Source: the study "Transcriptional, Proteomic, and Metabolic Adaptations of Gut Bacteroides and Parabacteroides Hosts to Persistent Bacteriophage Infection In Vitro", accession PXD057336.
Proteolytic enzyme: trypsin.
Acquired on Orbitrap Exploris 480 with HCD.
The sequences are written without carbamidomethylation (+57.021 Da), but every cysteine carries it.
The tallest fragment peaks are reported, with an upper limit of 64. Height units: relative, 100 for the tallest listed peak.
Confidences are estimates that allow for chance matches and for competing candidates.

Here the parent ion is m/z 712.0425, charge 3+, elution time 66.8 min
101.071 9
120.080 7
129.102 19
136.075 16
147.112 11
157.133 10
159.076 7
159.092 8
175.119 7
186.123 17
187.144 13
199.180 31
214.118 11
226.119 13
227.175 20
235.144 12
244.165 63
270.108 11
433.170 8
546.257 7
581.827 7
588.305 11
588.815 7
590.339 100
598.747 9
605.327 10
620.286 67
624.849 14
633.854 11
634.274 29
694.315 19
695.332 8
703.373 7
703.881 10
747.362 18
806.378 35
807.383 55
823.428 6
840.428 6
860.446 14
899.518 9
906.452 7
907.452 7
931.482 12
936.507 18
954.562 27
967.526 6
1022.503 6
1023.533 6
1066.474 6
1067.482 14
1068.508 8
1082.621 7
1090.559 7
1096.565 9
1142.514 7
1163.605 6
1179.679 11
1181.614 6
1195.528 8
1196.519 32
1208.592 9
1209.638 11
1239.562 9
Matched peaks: 147.112 is y1 +K, 634.274 is y7, 747.362 is y8 +L, 860.446 is y9 +L, 931.482 is y10 +A, 1090.559 is b9, 129.102 is y1-H2O, 186.123 is y2-H2O, 235.144 is a2, 101.071 is Q immonium, 136.075 is Y immonium
Leading candidate: VYQTNEIKNIALLGNDGSGK, probability 90%
Elemental formula: C92H152N26O32
Theoretical neutral mass: 2133.1066 Da
Precursor error: -0.4 ppm
Share of listed intensity explained: 16%
Cleavages seen: 6 of 19
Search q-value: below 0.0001
Observed mass: 2133.106 Da
Order not shown by the fragments: V1-N9, G14-G19